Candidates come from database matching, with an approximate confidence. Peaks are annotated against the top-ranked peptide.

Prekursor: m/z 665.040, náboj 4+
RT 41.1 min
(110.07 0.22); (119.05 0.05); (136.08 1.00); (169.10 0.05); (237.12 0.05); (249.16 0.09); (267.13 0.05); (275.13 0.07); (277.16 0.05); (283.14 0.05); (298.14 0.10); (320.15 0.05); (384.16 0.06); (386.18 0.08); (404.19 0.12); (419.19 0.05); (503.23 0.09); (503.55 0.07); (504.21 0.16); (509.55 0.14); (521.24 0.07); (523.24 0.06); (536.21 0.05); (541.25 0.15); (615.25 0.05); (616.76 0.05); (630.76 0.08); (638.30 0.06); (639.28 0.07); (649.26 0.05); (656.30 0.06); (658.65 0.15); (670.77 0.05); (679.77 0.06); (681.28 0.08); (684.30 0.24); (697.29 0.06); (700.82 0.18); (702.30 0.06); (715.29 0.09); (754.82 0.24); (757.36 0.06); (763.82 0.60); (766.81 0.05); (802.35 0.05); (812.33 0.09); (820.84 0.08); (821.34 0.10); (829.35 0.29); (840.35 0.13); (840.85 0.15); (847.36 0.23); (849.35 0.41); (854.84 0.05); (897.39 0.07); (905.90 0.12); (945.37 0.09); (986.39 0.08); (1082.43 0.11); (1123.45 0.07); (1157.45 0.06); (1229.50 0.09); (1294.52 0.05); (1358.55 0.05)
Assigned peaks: 267.13 y2; 404.19 y3; 541.25 y4; 945.37 y8; 1082.43 y9; 1229.50 y10; 615.25 y10^2+; 1358.55 y11; 679.77 y11^2+; 715.29 y12^2+; 763.82 y13^2+; 509.55 y13^3+; 820.84 y14^2+; 849.35 y15^2+; 905.90 y16^2+; 521.24 b5; 684.30 b6; 847.36 b7; 386.18 y3-H2O; 523.24 y4-H2O; 812.33 y7-H2O; 670.77 y11-H2O^2+; 754.82 y13-H2O^2+; 840.35 y15-H2O^2+; 840.85 y15-NH3^2+; 283.14 b3-H2O; 503.23 b5-H2O; 504.21 b5-NH3; 829.35 b7-H2O; 169.10 internal PA; 249.16 internal YL-CO; 275.13 internal HH; 277.16 internal YL; 298.14 internal PAE; 384.16 internal YGY; 697.29 internal PAEFHD; 110.07 imm H; 136.08 imm Y; 821.34 y14^2+ iso1
Best candidate: QATYGYYLGNPAEFHDSSDHHTF
ID confidence: 0.99
PTMs: none; Molecular formula: C120H157N31O39; Calculated monoisotopic mass: 2656.1255 Da; Explained intensity: 78%; Protein match: Reticulocalbin-1 (RCN1, Q15293); Location: 142-164

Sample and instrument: Sample from Homo sapiens. The fragmentation method was HCD.